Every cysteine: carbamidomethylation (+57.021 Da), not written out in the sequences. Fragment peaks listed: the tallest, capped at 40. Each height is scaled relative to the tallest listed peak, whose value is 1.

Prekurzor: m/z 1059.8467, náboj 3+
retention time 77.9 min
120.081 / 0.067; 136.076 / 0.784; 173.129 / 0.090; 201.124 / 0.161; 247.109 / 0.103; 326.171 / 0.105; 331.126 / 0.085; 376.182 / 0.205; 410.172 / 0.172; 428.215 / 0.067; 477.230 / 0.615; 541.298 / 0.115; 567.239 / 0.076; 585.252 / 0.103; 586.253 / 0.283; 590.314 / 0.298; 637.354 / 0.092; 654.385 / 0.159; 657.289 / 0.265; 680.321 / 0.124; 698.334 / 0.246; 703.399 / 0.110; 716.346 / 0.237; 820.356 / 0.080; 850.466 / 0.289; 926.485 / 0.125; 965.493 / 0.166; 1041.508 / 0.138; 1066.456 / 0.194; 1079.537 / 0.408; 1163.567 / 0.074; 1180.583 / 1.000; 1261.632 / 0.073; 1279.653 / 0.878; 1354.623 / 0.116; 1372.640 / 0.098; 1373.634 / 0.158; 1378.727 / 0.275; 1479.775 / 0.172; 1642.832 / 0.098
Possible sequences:
1. ISLEDGTPIDMEAYYTVVTNDFLITGGDK (prob. 99%)
Chemical formula: C141H217N31O50S | Monoisotopic mass: 3176.5111 Da | Mass error: +2.2 ppm | Share of listed intensity explained: 86% | Backbone bonds with an ion: 17 of 28 | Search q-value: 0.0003 | Order not shown by the fragments: I1-S2, L3-T7, P8-I9, M11-A13, G26-K29
Ion assignments:
120.081: Imm-F
136.076: Imm-Y
173.129: a2
201.124: b2
326.171: int PID
331.126: int TND
376.182: y4
477.230: y5
586.253: int PIDME
590.314: y6
657.289: int PIDMEA
698.334: b7-H2O
703.399: y7
716.346: b7
850.466: y8
926.485: b9
965.493: y9
1041.508: b10
1079.537: y10
1163.567: y11-NH3
1180.583: y11
1261.632: y12-H2O
1279.653: y12
1354.623: b13-H2O
1372.640: b13
1373.634: b13 isotope
1378.727: y13
1479.775: y14
1642.832: y15

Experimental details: Digested with trypsin. The experiment used Orbitrap Exploris 480 as its mass spectrometer.